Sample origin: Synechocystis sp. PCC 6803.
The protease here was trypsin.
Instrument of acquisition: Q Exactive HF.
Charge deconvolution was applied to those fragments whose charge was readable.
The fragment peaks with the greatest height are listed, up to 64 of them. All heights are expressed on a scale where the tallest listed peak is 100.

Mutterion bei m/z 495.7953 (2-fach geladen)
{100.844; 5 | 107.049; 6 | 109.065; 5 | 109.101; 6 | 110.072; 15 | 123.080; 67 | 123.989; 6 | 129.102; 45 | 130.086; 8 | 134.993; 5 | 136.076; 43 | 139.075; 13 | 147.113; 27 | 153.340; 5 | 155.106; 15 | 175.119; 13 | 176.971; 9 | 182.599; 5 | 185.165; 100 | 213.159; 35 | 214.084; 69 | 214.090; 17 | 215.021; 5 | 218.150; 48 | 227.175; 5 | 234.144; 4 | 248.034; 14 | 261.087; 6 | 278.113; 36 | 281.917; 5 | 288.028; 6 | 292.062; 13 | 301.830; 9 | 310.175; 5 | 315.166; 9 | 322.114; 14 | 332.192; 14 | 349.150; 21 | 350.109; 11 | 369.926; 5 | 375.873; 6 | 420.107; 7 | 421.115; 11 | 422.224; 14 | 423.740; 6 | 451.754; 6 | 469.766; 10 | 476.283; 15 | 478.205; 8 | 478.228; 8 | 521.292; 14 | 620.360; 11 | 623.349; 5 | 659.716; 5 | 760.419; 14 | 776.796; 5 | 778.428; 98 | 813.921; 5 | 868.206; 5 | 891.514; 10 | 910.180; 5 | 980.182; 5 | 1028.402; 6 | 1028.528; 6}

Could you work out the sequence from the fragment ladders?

The precursor, m/z 495.7953 with charge state 2+, has neutral mass 989.576 Da.

Take water plus a proton (19.018) as the start and read the y series from the C-terminus:
y1 147.113: +128.095 = K
y2 234.144: +87.031 = S
y4 422.224: +188.080 = maybe G + M, or S + T; order not shown
y5 521.292: +99.068 = V
y6 620.360: +99.068 = V
y8 778.428: +158.068 = maybe A + S, or G + T; order not shown
y9 891.514: +113.086 = L/I
From the last y ion to the whole peptide (MH+): 99.07 = V

These steps get as far as VL[gap 158.068]VV[gap 188.080]SK, leaving the gaps open. Read L as L or I.

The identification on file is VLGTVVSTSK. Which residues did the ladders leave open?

158.068: GT, 158.069 by calculation
188.080: ST, 188.080 by calculation
Whole peptide: calculated 989.576 Da, measured 989.576.

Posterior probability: 99%
Explained peaks: {"185.165": "a2", "778.428": "y8", "129.102": "y1-H2O", "213.159": "b2", "147.113": "y1", "422.224": "y4", "760.419": "y8-H2O", "521.292": "y5", "620.360": "y6", "891.514": "y9", "130.086": "y1-NH3", "234.144": "y2"}